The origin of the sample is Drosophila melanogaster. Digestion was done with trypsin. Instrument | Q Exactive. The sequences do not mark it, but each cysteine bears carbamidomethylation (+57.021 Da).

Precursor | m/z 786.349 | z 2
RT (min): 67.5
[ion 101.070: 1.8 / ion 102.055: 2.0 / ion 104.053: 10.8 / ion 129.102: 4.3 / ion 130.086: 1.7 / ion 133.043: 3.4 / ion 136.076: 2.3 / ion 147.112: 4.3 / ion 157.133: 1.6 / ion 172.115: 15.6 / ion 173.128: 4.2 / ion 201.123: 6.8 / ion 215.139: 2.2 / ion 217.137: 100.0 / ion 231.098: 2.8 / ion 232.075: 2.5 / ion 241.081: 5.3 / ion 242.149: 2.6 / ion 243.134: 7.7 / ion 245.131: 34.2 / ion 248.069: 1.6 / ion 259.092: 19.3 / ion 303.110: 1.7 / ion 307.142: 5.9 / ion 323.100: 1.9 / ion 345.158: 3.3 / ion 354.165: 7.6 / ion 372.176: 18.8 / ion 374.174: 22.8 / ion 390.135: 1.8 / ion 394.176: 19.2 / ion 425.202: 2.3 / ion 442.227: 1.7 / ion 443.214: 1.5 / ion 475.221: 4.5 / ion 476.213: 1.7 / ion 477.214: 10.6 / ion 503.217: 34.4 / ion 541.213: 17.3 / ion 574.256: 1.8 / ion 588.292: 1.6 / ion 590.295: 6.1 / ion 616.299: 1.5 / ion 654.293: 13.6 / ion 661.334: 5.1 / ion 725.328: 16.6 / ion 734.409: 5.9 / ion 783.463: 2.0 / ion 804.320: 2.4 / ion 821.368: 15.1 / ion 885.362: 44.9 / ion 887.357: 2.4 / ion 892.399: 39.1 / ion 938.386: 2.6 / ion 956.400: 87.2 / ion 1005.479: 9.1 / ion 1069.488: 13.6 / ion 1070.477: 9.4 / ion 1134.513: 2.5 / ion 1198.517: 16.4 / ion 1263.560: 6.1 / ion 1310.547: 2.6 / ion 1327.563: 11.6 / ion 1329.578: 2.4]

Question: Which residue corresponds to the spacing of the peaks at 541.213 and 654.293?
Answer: The match is leucine or isoleucine (L/I): gap 113.080, residue mass 113.084.

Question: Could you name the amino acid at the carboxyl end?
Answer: K = lysine.

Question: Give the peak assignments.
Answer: 217.14 is a2 | 956.40 is y8 | 885.36 is y7 | 892.40 is y8-64 | 503.22 is b4 | 245.13 is b2 | 374.17 is b3 | 259.09 is internal-EE | 394.18 is y3 | 372.18 is internal-IEE | 541.21 is y4 | 725.33 is y6 | 1198.52 is y10 | 821.37 is y7-64 | 654.29 is y5 | 1069.49 is y9 | 1327.56 is y11 | 104.05 is immonium M | 477.21 is y4-64 | 1005.48 is y9-64 | 243.13 is internal-IE | 354.17 is y6-18^2 | 590.30 is y5-64 | 307.14 is y2 | 241.08 is internal-EE-18 | 661.33 is y6-64 | 475.22 is a4 | 129.10 is y1-18 | 147.11 is y1 | 133.04 is immonium C(cam) | 345.16 is internal-IAC | 231.10 is internal-EE-28 | 1310.55 is y11-17 | 938.39 is y8-18 | 232.08 is internal-AC | 215.14 is internal-IE-28 | 102.06 is immonium E | 303.11 is internal-ACA | 130.09 is y1-17 | 248.07 is internal-SC | 616.30 is b5 | 443.21 is internal-EEIA

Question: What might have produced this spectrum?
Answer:
1. MIEEIACAIM(ox)SCK (0.99)

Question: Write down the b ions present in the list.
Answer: b2, b3, b4 and b5.

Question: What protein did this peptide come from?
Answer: AT20528p (CG3213, A9UN17), residues 212 to 224; it is shared, with other genes numbering 1.

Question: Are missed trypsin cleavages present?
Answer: No site was missed.